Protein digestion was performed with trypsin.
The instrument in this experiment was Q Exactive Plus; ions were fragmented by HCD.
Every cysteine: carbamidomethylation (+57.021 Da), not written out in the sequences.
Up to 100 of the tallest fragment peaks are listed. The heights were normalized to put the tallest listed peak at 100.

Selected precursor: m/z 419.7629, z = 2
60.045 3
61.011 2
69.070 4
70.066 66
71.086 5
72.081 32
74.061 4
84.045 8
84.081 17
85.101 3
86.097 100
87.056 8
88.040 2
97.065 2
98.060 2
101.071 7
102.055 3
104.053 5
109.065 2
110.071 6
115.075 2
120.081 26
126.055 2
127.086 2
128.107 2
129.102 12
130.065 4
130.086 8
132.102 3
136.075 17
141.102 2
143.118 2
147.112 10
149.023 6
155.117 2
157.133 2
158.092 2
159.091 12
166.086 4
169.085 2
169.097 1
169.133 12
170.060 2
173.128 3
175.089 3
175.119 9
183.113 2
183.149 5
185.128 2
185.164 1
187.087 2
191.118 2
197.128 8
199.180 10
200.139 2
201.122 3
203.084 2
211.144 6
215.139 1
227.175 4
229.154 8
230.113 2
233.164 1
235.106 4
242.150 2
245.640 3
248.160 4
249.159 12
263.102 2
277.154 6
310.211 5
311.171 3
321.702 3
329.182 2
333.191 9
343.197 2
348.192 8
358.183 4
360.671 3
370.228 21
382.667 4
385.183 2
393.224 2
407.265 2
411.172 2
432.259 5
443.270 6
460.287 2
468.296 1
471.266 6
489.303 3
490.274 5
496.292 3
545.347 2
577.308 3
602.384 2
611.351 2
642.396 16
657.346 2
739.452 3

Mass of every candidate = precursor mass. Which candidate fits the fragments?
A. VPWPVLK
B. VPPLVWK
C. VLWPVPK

Chosen: B (VPPLVWK).

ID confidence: very strong
Matched peaks:
  147.11 y1
  333.19 y2
  432.26 y3
  545.35 y4
  642.40 y5
  321.70 y5^2
  739.45 y6
  370.23 y6^2
  197.13 b2
  407.27 b4
  129.10 y1-18
  130.09 y1-17
  169.13 a2
  183.15 internal PL-28
  211.14 internal PL
  310.21 internal PLV
  496.29 internal PLVW
  70.07 immonium P
  72.08 immonium V
  84.08 immonium K-17
  86.10 immonium L/I
  159.09 immonium W